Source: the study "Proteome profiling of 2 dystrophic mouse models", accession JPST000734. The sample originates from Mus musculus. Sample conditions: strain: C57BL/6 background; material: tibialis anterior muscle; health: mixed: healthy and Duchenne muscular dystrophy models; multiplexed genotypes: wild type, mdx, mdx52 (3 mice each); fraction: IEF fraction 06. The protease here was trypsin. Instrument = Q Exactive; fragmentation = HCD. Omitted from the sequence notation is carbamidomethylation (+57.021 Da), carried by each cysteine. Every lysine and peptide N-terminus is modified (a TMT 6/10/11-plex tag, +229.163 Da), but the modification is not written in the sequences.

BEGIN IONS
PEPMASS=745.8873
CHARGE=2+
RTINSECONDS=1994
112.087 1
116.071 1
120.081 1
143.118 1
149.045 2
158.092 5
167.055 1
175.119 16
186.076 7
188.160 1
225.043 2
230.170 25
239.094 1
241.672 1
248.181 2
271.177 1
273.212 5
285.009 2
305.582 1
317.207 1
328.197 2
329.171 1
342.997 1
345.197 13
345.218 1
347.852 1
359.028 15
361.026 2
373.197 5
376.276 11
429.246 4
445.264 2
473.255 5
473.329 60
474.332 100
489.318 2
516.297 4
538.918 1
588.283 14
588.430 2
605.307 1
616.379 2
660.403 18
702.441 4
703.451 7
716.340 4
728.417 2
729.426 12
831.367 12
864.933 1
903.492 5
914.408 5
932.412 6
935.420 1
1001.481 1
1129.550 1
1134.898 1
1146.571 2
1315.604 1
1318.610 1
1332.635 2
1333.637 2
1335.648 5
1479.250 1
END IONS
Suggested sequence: DQDQDTITGLR
ID confidence: 99%
Modified residues: only the fixed ones
Molecular formula: C58[13C]4H104N17[15N]O24
Error: +1.7 ppm
Intensity explained: 34%
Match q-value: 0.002
Measured neutral mass: 1489.760 Da
Fragment ions: 112.09 Imm-R-NH3, 158.09 y1-NH3, 175.12 y1, 230.17 whole tag, 271.18 y2-NH3, 328.20 y3-NH3, 345.20 b1, 429.25 y4-NH3, 445.26 a2, 473.26 b2, 588.28 b3, 660.40 y6, 716.34 b4, 831.37 b5, 903.49 y8, 914.41 b6-H2O, 932.41 b6, 1001.48 y9-NH3, 1129.55 y10-NH3, 1146.57 y10